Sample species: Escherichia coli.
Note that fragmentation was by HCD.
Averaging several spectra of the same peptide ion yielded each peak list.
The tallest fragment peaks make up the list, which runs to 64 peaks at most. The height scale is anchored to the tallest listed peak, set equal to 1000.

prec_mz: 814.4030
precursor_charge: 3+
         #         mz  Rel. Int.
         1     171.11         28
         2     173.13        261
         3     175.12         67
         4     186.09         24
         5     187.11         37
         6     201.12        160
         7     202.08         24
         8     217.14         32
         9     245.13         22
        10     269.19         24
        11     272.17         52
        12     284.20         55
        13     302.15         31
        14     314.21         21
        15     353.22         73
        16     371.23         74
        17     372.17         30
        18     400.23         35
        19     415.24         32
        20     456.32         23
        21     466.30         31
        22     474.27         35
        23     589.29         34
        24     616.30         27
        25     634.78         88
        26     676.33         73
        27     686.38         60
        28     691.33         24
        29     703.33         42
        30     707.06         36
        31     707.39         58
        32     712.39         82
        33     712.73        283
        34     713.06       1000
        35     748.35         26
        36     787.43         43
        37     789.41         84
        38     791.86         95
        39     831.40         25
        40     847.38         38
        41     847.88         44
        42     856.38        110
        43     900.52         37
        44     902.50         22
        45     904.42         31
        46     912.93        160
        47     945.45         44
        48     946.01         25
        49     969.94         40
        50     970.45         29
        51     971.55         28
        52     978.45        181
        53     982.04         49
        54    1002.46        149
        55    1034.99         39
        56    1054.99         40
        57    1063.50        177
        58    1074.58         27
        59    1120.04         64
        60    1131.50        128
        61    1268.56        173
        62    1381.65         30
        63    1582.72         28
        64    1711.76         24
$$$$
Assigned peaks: 175.12 = y(1) +R | 474.27 = y(4) +DAL | 589.29 = y(5) +N[Deamidated] | 676.33 = y(6) +S | 789.41 = y(7) +L | 902.50 = y(8) +I | 1074.58 = y(10) +AT | 1268.56 = b(13) | 634.78 = b(13)++ | 707.39 = y(14)-NH3++
Sequences that fit:
1. AN[Deamidated]YSN[Deamidated]PPAHGASVVATILSN[Deamidated]DALR (confidence 90%)
Molecular formula: C105H165N29O38
Source protein: Aspartate aminotransferase (aspC, P00509)
Protein's organism: Escherichia coli